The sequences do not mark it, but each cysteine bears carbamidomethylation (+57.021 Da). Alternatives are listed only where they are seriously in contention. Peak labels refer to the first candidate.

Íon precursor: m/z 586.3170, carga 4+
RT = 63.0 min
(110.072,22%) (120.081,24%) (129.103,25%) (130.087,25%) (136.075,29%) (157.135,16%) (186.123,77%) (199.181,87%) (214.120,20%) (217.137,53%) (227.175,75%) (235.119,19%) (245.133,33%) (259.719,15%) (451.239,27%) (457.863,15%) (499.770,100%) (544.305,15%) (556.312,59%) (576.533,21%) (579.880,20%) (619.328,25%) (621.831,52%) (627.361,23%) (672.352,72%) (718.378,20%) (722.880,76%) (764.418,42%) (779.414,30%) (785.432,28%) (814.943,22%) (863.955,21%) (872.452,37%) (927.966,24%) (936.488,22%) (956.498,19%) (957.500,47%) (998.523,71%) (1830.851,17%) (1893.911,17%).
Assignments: y5 = 556.312, y6 = 627.361, y7 = 764.418, y8^2+ = 451.239, y9 = 998.523, y9^2+ = 499.770, y11^2+ = 621.831, y12^2+ = 672.352, y13^2+ = 722.880, y14^2+ = 779.414, y15^2+ = 814.943, y16^2+ = 872.452, y17^2+ = 936.488, b2 = 227.175, b7 = 785.432, y16-NH3^2+ = 863.955, y17-NH3^2+ = 927.966, a2 = 199.181, internal LM-CO = 217.137, internal PH = 235.119, internal LM = 245.133, Imm-H = 110.072
Best candidate: LLMLQN(+0.98)ALTTMLPHHAGLNPR - 98%
Modifications: deamidation on N6
Precursor mass error: -0.4 ppm
Explained intensity: 69%
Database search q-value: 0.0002
From protein: Cleavage and polyadenylation specificity factor subunit 1 (CPSF1, Q10570)
Residues: 1359-1379
Neutral mass: 2341.239 Da
Order taken from the database: M3-L4, M11-L12, G17-R21

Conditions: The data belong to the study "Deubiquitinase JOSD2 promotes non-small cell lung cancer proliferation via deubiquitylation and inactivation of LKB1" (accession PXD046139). Species sampled: Homo sapiens. The sample: material: cell lysate affinity pull-down. Protease used: trypsin. Instrument: Q Exactive Plus; fragmentation: HCD.